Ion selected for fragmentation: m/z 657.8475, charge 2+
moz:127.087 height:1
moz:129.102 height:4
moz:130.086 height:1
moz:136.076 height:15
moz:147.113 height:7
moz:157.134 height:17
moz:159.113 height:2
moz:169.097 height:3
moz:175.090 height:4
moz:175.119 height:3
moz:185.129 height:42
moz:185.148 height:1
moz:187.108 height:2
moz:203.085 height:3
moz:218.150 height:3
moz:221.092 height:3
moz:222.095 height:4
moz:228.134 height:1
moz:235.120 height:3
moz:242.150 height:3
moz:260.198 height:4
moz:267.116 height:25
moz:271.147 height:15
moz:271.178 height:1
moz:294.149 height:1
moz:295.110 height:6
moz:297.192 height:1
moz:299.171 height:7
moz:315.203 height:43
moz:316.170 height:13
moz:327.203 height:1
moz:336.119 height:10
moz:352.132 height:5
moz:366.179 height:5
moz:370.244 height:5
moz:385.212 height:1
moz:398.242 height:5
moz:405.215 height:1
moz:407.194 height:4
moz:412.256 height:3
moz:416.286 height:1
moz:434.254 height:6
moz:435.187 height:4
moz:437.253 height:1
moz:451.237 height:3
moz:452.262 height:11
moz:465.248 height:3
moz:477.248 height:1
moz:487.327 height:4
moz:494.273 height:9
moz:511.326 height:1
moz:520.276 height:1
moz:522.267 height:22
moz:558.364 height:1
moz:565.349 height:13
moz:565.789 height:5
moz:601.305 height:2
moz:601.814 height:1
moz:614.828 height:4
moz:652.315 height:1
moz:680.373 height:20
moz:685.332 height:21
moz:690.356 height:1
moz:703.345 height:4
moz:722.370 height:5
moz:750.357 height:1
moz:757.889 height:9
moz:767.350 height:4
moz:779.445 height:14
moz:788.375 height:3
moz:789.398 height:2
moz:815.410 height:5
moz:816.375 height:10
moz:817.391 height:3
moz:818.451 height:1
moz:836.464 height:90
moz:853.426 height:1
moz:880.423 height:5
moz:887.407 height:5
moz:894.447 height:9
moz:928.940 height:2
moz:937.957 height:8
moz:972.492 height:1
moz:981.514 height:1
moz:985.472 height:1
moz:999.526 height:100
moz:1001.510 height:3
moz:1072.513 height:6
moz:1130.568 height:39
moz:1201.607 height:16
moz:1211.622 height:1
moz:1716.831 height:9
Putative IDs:
1. LAMYGVDLHPAK 0.99
Modifications: none
Elemental formula: C60H95N15O16S
Calculated mass: 1313.6802 Da
Mass error: +0.2 ppm
Explained intensity: 68%
Cleavages seen: 11 of 11
Observed mass: 1313.680 Da
Ions assigned: 129.102 -> y1-H2O | 130.086 -> y1-NH3 | 136.076 -> immonium Y | 147.113 -> y1 | 157.134 -> a2 | 169.097 -> internal PA | 175.090 -> internal AM-CO | 185.129 -> b2 | 203.085 -> internal AM | 218.150 -> y2 | 221.092 -> internal YG | 235.120 -> internal HP | 267.116 -> internal MY-CO | 295.110 -> internal MY | 297.192 -> y3-H2O | 315.203 -> y3 | 316.170 -> b3 | 352.132 -> internal MYG | 366.179 -> internal DLH | 434.254 -> y4-H2O | 435.187 -> internal YGVD | 452.262 -> y4 | 465.248 -> internal VDLH | 565.349 -> y5 | 565.789 -> y10^2 | 601.305 -> y11^2 | 680.373 -> y6 | 750.357 -> b7 | 779.445 -> y7 | 818.451 -> y8-H2O | 836.464 -> y8 | 981.514 -> y9-H2O | 999.526 -> y9 | 1130.568 -> y10 | 1201.607 -> y11

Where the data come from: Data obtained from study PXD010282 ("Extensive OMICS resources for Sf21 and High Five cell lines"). Species in the dataset: Spodoptera frugiperda and Trichoplusia ni. Recorded for this sample: strain: High Five; material: cells; extract: tryptic peptides, high pH reversed-phase prefractionated; method: MaxQuant Andromeda peak list, HCD FTMS. Enzyme used for proteolysis: trypsin. These are deconvoluted peaks, so an ion of higher charge, the precursor included, can appear at its 1+ m/z.